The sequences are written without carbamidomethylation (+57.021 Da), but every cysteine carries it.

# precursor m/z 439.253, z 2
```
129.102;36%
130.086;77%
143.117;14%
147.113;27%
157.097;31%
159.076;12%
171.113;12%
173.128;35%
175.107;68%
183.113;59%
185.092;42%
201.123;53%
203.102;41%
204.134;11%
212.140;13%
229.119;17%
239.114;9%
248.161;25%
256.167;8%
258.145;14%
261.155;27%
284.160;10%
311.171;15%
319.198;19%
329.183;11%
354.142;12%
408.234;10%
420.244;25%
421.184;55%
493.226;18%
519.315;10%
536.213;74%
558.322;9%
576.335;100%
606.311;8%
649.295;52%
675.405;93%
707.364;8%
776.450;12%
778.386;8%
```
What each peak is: 147.113: y1, 248.161: y2, 319.198: y3, 420.244: y4, 519.315: y5, 576.335: y6, 675.405: y7, 776.450: y8, 203.102: b2, 129.102: y1-H2O, 130.086: y1-NH3, 558.322: y6-H2O, 185.092: b2-H2O, 284.160: b3-H2O, 175.107: a2, 157.097: VG internal, 173.128: TV-CO internal, 183.113: TV-H2O internal, 201.123: TV internal, 256.167: VGV internal, 258.145: TVG internal, 329.183: GVTA internal
Likeliest peptide: TTVGVTATK (0.99)
Formula: C37H68N10O14
Theoretical neutral mass: 876.4916 Da
Matched intensity: 68%
Backbone bonds with an ion: 8 of 8
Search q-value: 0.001
Measured neutral mass: 876.491 Da
Order not shown by the fragments: none

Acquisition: Digestion was done with trypsin. The instrument was Q Exactive HF, and the fragmentation method was HCD.